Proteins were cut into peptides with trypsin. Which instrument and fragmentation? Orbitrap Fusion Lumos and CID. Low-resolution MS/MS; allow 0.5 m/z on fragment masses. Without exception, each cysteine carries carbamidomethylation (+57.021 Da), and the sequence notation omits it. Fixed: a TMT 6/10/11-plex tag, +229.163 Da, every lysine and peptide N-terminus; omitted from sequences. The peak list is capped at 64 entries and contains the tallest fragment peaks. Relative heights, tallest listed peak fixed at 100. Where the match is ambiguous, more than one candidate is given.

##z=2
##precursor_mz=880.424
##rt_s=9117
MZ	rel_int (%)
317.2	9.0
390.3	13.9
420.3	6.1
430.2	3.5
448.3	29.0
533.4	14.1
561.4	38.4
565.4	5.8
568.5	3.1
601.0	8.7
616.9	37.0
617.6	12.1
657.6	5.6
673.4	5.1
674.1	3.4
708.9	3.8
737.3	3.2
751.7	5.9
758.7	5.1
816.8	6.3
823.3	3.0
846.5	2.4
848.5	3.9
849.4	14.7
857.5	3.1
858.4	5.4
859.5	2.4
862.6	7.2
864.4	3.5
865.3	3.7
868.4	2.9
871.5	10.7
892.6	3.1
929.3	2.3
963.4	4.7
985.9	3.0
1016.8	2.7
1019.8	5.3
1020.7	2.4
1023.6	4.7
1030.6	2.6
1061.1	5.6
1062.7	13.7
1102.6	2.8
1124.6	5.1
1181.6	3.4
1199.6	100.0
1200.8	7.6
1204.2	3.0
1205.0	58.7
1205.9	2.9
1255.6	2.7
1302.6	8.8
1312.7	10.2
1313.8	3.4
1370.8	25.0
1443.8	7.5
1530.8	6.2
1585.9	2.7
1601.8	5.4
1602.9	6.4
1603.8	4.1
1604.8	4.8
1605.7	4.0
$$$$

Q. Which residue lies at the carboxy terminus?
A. Arginine, written R.

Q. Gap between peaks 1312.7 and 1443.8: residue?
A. The match is methionine (M): gap 131.1, residue mass 131.0.

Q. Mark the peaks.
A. 390.3 is y3, 737.3 is y6, 868.4 is y7, 1102.6 is y9, 1199.6 is y10, 1312.7 is y11, 1443.8 is y12, 317.2 is b1, 448.3 is b2, 561.4 is b3, 892.6 is b6, 1023.6 is b7, 1124.6 is b8, 1255.6 is b9, 1370.8 is b10, 1585.9 is b12, 1181.6 is y10-H2O, 430.2 is b2-H2O, 420.3 is a2, 533.4 is a3, 871.5 is prec-H2O 2+, 1200.8 is y10 M+1, 1313.8 is y11 M+1

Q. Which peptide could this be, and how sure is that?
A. SMIPSFMTMDQSR
How sure: very high
Next best: none close

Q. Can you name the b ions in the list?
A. b1, b2, b3, b6, b7, b8, b9, b10 and b12.

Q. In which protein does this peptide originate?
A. Gamma-tubulin complex component 3 (TUBGCP3, Q96CW5), residues 469 to 481.

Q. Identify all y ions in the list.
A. y3, y6, y7, y9, y10, y11 and y12.

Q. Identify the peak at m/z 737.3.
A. At m/z 737.3: y6, corresponding to the last 6 residues (TMDQSR), charge 1+.